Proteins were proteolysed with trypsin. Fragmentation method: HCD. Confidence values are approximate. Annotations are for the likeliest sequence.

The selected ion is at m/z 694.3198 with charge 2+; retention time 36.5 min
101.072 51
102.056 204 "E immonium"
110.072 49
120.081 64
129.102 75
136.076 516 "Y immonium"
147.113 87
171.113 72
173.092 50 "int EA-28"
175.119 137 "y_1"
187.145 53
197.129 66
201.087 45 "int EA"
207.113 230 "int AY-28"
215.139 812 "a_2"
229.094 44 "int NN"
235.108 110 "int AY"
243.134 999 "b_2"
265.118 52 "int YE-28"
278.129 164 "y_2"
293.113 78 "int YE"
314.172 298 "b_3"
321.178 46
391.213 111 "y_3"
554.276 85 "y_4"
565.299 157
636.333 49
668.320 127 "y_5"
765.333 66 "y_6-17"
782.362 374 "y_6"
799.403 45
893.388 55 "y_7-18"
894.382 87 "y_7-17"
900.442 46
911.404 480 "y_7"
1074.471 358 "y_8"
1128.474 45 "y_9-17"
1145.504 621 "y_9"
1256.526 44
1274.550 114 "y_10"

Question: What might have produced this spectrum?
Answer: LEAYENNYICR
Confidence in the match: high
Next best: none found

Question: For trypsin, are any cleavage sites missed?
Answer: No, none.